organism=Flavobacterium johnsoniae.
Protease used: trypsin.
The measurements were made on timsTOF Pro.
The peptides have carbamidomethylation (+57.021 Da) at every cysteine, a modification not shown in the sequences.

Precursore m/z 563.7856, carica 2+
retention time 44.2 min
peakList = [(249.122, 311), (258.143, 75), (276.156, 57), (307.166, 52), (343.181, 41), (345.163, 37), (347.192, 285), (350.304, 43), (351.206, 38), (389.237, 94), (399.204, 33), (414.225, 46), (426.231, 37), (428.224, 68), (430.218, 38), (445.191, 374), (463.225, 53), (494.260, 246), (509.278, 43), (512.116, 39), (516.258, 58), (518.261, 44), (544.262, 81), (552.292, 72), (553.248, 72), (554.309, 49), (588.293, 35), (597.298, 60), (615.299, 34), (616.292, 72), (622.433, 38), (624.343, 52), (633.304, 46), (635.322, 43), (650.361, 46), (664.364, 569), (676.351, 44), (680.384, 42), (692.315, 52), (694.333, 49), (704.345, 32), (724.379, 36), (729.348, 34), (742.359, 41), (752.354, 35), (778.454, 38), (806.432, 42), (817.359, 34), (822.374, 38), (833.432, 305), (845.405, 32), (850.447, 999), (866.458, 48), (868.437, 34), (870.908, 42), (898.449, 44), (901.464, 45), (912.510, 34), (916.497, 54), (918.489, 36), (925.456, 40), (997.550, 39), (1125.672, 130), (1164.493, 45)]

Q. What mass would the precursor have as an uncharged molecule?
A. 1125.557 Da, obtained as 2 × (m/z − 1.00728).

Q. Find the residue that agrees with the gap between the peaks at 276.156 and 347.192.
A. A gap of 71.036 fits alanine (A), residue mass 71.037.

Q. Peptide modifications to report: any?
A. No modifications to list.

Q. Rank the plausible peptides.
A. {"EFWVAFAEK": "99%"}

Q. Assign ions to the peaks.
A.
850.447,y7
664.364,y6
445.191,b3-H2O
249.122,a2
347.192,y3
494.260,y4
544.262,b4-H2O
258.143,y2-H2O
276.156,y2
633.304,b5
615.299,b5-H2O

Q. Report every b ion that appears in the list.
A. b5.